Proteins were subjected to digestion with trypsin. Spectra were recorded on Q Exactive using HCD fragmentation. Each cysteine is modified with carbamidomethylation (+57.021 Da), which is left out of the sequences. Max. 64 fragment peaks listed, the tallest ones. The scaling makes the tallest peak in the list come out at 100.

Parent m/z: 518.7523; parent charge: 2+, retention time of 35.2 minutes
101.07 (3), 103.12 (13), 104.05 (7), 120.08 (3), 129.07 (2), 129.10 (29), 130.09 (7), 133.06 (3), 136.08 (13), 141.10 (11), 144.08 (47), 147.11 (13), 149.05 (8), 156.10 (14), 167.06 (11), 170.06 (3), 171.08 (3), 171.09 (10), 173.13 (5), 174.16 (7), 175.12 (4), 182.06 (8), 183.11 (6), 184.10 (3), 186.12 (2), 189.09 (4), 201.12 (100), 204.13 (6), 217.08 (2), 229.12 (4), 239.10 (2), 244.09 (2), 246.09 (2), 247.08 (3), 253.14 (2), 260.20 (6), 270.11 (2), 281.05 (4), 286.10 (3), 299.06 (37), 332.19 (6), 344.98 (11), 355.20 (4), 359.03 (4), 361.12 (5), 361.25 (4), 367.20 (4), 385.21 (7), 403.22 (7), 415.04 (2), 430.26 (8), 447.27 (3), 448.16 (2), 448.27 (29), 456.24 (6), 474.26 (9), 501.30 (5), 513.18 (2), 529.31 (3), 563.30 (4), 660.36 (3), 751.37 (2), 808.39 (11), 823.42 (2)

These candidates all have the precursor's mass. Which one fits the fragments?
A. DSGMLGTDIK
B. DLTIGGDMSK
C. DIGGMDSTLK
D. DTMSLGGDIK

C (DIGGMDSTLK). Matched fragment ions of the b and y series: 2 for A, 3 for B, 8 for C and 3 for D.

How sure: 99%
Matched peaks: 104.05 imm M, 129.10 y1-H2O, 130.09 y1-NH3, 147.11 y1, 201.12 a2, 229.12 b2, 246.09 internal GGM, 260.20 y2, 361.12 internal GGMD, 361.25 y3, 430.26 y4-H2O, 448.27 y4, 563.30 y5, 751.37 y7, 808.39 y8